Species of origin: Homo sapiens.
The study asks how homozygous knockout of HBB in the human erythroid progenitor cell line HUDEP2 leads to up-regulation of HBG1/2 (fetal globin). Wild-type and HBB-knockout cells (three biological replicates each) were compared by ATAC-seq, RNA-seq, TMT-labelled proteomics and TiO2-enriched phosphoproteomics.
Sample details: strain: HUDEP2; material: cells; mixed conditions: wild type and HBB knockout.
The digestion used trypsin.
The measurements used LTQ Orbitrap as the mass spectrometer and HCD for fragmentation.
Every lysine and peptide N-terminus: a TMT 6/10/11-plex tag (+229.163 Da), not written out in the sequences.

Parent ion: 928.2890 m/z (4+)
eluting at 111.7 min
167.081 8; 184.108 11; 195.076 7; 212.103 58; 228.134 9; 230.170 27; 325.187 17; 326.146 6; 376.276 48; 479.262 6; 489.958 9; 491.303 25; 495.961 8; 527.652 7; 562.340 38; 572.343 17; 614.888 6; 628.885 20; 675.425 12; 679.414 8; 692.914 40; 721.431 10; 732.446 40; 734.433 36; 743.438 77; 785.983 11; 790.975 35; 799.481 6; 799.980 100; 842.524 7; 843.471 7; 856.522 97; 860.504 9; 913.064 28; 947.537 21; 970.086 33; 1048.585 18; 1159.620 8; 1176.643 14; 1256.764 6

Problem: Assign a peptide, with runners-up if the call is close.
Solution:
#1 ALKEENIQTLLINPNIATVQTSQGLADK: 99%

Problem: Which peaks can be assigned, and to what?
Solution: [(184.108, "internal NP-28"), (212.103, "internal NP"), (228.134, "internal NI"), (230.170, "cleaved tag"), (325.187, "internal INP"), (326.146, "internal NPN"), (376.276, "y1"), (491.303, "y2"), (562.340, "y3"), (572.343, "b6^2+"), (628.885, "b7^2+"), (675.425, "y4"), (692.914, "b8^2+"), (732.446, "y5"), (734.433, "b9-18^2+"), (743.438, "b9^2+"), (790.975, "b10-18^2+"), (799.980, "b10^2+"), (843.471, "y6-17"), (856.522, "b11^2+"), (860.504, "y6"), (913.064, "b12^2+"), (947.537, "y7"), (970.086, "b13^2+"), (1048.585, "y8"), (1159.620, "y9-17"), (1176.643, "y9"), (1256.764, "b7")]

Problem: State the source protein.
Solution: Multifunctional protein CAD (CAD, P27708), residues 422 to 449.

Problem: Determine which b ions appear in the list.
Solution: b6, b7, b8, b9, b10, b11, b12 and b13.

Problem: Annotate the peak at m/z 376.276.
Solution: The ion y1 accounts for m/z 376.276: the last residue (K), charge 1+.